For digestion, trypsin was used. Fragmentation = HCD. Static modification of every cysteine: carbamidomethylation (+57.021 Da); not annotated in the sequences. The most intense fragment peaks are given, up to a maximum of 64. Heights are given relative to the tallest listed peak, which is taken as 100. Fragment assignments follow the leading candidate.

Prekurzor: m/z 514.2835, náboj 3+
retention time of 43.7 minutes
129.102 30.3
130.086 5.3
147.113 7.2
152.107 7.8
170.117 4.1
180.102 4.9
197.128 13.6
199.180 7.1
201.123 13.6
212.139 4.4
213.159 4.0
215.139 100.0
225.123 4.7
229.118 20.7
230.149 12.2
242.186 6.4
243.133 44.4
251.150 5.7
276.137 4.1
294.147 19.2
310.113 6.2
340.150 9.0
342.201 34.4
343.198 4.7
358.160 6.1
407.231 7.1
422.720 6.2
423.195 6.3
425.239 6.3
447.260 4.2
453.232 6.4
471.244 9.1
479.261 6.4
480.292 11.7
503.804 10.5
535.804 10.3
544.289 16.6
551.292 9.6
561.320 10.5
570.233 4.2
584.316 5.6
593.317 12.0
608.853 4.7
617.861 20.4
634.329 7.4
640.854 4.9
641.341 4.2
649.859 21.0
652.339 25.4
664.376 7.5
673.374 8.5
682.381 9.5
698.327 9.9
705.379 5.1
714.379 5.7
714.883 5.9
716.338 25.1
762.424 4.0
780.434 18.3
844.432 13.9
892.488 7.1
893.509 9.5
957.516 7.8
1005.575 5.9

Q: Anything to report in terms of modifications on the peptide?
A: Yes, this peptide carries oxidation on M12.

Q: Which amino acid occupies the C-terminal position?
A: K = lysine.

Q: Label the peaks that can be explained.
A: 129.102 [y_1-H2O], 130.086 [y_1-NH3], 147.113 [y_1], 201.123 [internal-ID-CO], 215.139 [a_2], 225.123 [b_2-H2O], 229.118 [internal-ID], 230.149 [y_2-CH4SO], 242.186 [internal-LK], 243.133 [b_2], 251.150 [internal-HL], 276.137 [y_2-H2O], 294.147 [y_2], 310.113 [internal-GDH], 340.150 [internal-EID-H2O], 342.201 [internal-IDL], 358.160 [internal-EID], 407.231 [y_3], 422.720 [y_7 2+], 423.195 [internal-GDHL], 447.260 [y_8-CH4SO 2+], 453.232 [b_4-H2O], 471.244 [b_4], 479.261 [y_8 2+], 480.292 [y_4-CH4SO], 503.804 [y_9-CH4SO 2+], 535.804 [y_9 2+], 544.289 [y_4], 561.320 [y_10-CH4SO 2+], 584.316 [y_10-H2O 2+], 593.317 [y_10 2+], 617.861 [y_11-CH4SO 2+], 640.854 [y_11-H2O 2+], 641.341 [y_11-NH3 2+], 649.859 [y_11 2+], 652.339 [y_6-CH4SO], 682.381 [y_12-CH4SO 2+], 698.327 [y_6-H2O], 705.379 [y_12-H2O 2+], 714.379 [y_12 2+], 714.883 [y_12 2+ isotope], 716.338 [y_6], 780.434 [y_7-CH4SO], 844.432 [y_7], 957.516 [y_8]

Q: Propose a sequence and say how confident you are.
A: LEIDLLKGDHLM(ox)K (high)